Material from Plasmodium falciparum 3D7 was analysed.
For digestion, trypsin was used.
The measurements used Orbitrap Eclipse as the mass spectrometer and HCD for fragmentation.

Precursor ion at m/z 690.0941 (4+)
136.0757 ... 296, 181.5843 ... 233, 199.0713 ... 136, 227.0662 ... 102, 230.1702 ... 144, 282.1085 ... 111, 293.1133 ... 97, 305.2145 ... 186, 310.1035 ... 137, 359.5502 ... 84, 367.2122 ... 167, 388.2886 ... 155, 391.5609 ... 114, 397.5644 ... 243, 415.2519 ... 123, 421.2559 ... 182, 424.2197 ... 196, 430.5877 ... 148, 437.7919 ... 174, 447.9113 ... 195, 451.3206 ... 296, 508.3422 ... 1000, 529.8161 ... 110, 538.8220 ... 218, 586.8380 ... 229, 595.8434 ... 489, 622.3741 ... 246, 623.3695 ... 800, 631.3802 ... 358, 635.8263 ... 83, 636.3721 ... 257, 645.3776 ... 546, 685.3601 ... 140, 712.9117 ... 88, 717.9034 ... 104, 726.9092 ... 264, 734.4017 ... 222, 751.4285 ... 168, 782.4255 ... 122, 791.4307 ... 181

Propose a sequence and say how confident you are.
[+304.2071]-K[+304.2071]HS[+79.9663]DNVYEESEQDGK[+304.2071]
Probability correct: 0.95
Next best: [+304.2071]-K[+304.2071]HSDNVYEES[+79.9663]EQDGK[+304.2071], probability 0.05

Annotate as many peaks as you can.
508.3422: y2 | 623.3695: y3 | 136.0757: immonium Y | 451.3206: y1 | 636.3721: b6-H3PO4 2+ | 586.8380: b5-H3PO4 2+ | 734.4017: y4-NH3 | 424.2197: b5 3+ | 305.2145: intact tag | 437.7919: b2 2+ | 751.4285: y4 | 367.2122: y4-H2O 2+ | 685.3601: b6 2+ | 782.4255: b8-H3PO4 2+ | 529.8161: b4-H3PO4 2+ | 717.9034: b7-H3PO4 2+ | 293.1133: YE internal | 635.8263: b5 2+

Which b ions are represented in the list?
b2, b5 and b6.

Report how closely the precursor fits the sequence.
Compared with the calculated m/z (690.0942), the error amounts to -0.1 ppm.

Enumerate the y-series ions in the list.
y1, y2, y3 and y4.